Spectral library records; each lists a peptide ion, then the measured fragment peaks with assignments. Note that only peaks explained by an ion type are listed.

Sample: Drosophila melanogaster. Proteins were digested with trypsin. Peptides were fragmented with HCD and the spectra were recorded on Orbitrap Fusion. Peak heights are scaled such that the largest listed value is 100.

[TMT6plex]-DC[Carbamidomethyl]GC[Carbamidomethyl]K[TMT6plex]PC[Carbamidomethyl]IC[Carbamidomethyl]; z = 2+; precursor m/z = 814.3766
- 133.043 ... 4 imm(C(cam))
- 179.048 ... 13 y1
- 230.170 ... 100 whole tag
- 292.133 ... 4 y2
- 345.197 ... 39 b1
- 371.174 ... 9 internal PC[Carbamidomethyl]I
- 452.163 ... 4 y3
- 477.233 ... 9 a2
- 505.228 ... 13 b2
- 540.272 ... 41 b5++
- 549.216 ... 16 y4
- 562.250 ... 11 b3
- 588.799 ... 10 b6++
- 668.814 ... 63 b7++
- 694.285 ... 23 a4
- 722.279 ... 25 b4
- 725.356 ... 13 b8++
- 735.348 ... 9 internal C[Carbamidomethyl]GC[Carbamidomethyl]K[TMT6plex]
- 906.474 ... 13 y5
- 1051.545 ... 10 a5
- 1079.537 ... 5 b5
- 1123.522 ... 9 y7
- 1283.555 ... 18 y8
ID confidence: firm

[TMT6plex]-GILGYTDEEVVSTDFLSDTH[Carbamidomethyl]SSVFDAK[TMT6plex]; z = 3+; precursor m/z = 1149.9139
- 120.081 ... 30 imm(F)
- 136.075 ... 32 imm(Y)
- 189.086 ... 15 internal ST
- 230.170 ... 100 whole tag
- 287.191 ... 14 b1
- 372.281 ... 33 a2
- 376.276 ... 43 y1
- 400.276 ... 38 b2
- 447.312 ... 82 y2
- 513.361 ... 38 b3
- 570.382 ... 22 b4
- 588.813 ... 16 y8++
- 639.338 ... 29 y9++
- 705.450 ... 22 a5
- 733.442 ... 23 b5
- 796.912 ... 25 y12++
- 808.478 ... 15 y5
- 834.491 ... 33 b6
- 870.445 ... 18 y13++
- 895.507 ... 28 y6
- 949.519 ... 31 b7
- 982.540 ... 60 y7
- 1021.998 ... 19 y16++
- 1078.564 ... 18 b8
- 1176.613 ... 18 y8
- 1207.603 ... 77 b9
- 1306.666 ... 42 b10
- 1708.834 ... 22 b14
ID confidence: good

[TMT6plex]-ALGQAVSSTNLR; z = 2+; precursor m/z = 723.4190
- 158.092 ... 15 y1-NH3
- 175.119 ... 32 y1
- 230.169 ... 100 whole tag
- 271.177 ... 5 y2-NH3
- 273.212 ... 16 a1
- 301.207 ... 40 b1
- 385.221 ... 7 y3-NH3
- 386.296 ... 8 a2
- 414.291 ... 12 b2
- 471.313 ... 6 b3
- 503.294 ... 5 y4
- 599.371 ... 20 b4
- 670.408 ... 22 b5
- 677.355 ... 9 y6
- 769.476 ... 17 b6
- 776.425 ... 7 y7
- 847.463 ... 11 y8
- 856.510 ... 9 b7
- 975.524 ... 5 y9
- 1032.542 ... 22 y10
- 1145.625 ... 14 y11
- 1158.630 ... 10 b10
ID confidence: firm

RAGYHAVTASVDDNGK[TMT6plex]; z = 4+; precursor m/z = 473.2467
- 110.071 ... 59 imm(H)
- 112.087 ... 11 imm(R-NH3)
- 136.075 ... 14 imm(Y)
- 201.123 ... 8 internal VT
- 215.102 ... 8 internal VD
- 230.169 ... 100 whole tag
- 293.147 ... 70 b5++
- 328.666 ... 67 b6++
- 376.275 ... 100 y1
- 378.200 ... 23 b7++
- 419.719 ... 47 b8-H2O++
- 428.725 ... 7 b8++
- 433.297 ... 30 y2
- 448.229 ... 11 b4
- 498.753 ... 9 b10-H2O++
- 530.316 ... 10 y3-NH3
- 547.338 ... 7 y3
- 585.288 ... 12 b5
- 645.340 ... 9 y4-NH3
- 656.327 ... 11 b6
- 760.368 ... 16 y5-NH3
ID confidence: firm